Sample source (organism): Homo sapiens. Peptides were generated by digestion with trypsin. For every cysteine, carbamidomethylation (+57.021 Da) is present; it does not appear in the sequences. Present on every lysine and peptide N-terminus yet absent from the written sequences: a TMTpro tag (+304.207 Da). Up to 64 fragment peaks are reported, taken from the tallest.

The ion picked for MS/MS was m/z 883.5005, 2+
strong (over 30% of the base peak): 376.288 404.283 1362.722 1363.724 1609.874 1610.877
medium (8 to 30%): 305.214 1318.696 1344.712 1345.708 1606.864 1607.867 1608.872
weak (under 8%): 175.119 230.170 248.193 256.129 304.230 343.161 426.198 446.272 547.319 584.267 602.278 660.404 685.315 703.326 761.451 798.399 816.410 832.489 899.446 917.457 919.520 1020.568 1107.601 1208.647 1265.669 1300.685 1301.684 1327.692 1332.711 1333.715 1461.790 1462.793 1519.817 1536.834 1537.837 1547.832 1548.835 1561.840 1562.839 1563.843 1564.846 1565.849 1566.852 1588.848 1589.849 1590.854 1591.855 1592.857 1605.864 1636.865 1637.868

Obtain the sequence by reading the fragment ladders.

With m/z 883.5005 and charge 2+, the precursor has a neutral mass of 1764.986 Da.

From a start of water plus a proton (19.018), the y ions read from the C-terminal end:
y1 175.119: +156.101 = R
y ion 446.272: +271.153 = an open gap
y ion 547.319: +101.047 = T
y ion 660.404: +113.085 = L/I
y ion 761.451: +101.047 = T
y ion 832.489: +71.038 = A
y ion 919.520: +87.031 = S
y ion 1020.568: +101.048 = T
y ion 1107.601: +87.033 = S
y ion 1208.647: +101.046 = T
y ion 1265.669: +57.022 = G
y ion 1362.722: +97.053 = P
The last y ion falls 403.27 short of MH+, which corresponds to V with the terminal +304.21

What the steps support is VPGTSTSATLT[271.153]R; they leave the rest open. Mass does not tell L from I, so L stands for either.

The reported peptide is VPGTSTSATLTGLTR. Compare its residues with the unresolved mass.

271.153 = GLT (calculated 271.153)
Peptide mass: 1764.991 Da (calculated).

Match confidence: very high, 99%
Explained peaks:
m/z 175.12: y1
m/z 256.13: int PGT
m/z 305.21: intact tag
m/z 343.16: int PGTS
m/z 376.29: a1
m/z 404.28: b1
m/z 446.27: y4
m/z 547.32: y5
m/z 660.40: y6
m/z 761.45: y7
m/z 832.49: y8
m/z 919.52: y9
m/z 1020.57: y10
m/z 1107.60: y11
m/z 1208.65: y12
m/z 1265.67: y13
m/z 1344.71: y14-H2O
m/z 1345.71: y14-H2O+i
m/z 1362.72: y14
m/z 1363.72: y14+i